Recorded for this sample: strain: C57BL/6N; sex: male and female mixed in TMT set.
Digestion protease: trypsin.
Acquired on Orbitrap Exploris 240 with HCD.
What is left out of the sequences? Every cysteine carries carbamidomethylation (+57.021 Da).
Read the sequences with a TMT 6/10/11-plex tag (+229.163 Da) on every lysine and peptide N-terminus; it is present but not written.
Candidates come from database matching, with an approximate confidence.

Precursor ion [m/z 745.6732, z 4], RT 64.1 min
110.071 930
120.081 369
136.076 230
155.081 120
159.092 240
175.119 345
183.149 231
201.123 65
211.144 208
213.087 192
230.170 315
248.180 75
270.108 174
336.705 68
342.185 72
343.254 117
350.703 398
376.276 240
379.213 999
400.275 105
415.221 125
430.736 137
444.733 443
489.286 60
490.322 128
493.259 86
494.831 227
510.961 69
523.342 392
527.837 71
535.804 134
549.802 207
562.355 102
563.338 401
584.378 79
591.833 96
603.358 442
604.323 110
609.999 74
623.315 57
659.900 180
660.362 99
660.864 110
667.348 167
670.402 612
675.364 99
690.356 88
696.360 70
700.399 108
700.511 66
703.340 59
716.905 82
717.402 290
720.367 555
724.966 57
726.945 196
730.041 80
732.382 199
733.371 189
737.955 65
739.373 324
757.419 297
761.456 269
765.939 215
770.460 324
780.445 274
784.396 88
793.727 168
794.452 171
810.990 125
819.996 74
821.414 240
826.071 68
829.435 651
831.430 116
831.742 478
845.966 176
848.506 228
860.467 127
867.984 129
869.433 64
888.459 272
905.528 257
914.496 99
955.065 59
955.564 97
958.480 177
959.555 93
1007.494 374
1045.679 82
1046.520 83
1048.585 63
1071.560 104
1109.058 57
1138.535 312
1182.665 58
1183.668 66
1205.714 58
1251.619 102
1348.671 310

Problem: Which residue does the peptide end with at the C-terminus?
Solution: R, that is, arginine.

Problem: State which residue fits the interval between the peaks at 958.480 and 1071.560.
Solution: gap=113.080; residue=leucine or isoleucine (L/I); residue mass=113.084

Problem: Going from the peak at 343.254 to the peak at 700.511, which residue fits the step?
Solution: gap=357.257; residue=lysine (K) with a TMT 6/10/11-plex tag; residue mass=357.258

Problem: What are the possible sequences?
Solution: LKPEQLGDISVGNVLEPGAGAVMAR (prob. 0.99)

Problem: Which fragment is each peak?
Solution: {"y1": 175.119, "tag ion": 230.170, "b1": 343.254, "y9^2": 415.221, "b5^2": 527.837, "b6^2": 584.378, "y6": 604.323, "b8^2": 670.402, "y7": 675.364, "b2": 700.511, "b9^2": 726.945, "y8": 732.382, "b10-H2O^2": 761.456, "b10^2": 770.460, "b11-H2O^2": 810.990, "b11^2": 819.996, "y9": 829.435, "b12^2": 848.506, "b13^2": 905.528, "b14^2": 955.065, "b14^2 iso1": 955.564, "y10": 958.480, "y11": 1071.560}

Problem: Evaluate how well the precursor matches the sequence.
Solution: We calculate m/z 745.6730, so the error is +0.3 ppm.

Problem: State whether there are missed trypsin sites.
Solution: No.

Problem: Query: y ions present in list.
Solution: y1, y6, y7, y8, y9, y10 and y11.